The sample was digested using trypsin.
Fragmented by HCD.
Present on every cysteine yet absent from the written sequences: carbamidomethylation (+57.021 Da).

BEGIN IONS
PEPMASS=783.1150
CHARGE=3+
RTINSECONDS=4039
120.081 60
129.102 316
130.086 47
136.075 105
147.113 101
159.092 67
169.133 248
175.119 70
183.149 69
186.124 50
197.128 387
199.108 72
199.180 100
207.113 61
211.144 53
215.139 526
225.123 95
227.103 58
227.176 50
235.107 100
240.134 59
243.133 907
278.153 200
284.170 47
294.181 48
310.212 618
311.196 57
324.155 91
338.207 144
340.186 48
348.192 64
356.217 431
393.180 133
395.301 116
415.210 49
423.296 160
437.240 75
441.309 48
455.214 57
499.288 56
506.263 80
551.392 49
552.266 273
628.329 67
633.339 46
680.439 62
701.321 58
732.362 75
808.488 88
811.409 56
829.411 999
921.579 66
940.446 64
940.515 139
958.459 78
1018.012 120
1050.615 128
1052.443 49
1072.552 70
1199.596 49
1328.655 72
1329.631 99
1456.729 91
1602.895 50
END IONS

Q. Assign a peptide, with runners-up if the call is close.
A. {"ELLLPVLIKEQLEPPEIDMK": "high"}

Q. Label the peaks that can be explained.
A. 829.411 is y7+; 243.133 is b2+; 310.212 is internal LPV; 215.139 is a2+; 356.217 is b3+; 197.128 is internal PV; 129.102 is y1-H2O+; 552.266 is internal PPEID; 169.133 is internal PV-CO; 278.153 is y2+; 423.296 is internal LLPV; 338.207 is b3-H2O+; 393.180 is y3+; 147.113 is y1+; 199.180 is internal LL-CO; 225.123 is b2-H2O+; 1456.729 is y12+; 324.155 is internal EPP; 808.488 is b14++; 506.263 is y4+; 958.459 is y8+; 437.240 is internal LEPP; 732.362 is y6+; 199.108 is internal EP-CO; 183.149 is internal LP-CO; 940.446 is y8-H2O+; 227.103 is internal EP; 455.214 is internal PEID; 499.288 is internal IKEQ; 211.144 is internal LP; 227.176 is internal LL; 551.392 is internal PVLIK; 415.210 is y7++; 1199.596 is y10+; 340.186 is internal LEP; 130.086 is y1-NH3+

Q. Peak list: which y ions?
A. y1, y2, y3, y4, y6, y7, y8, y10 and y12.

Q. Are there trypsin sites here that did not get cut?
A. 1, after K9.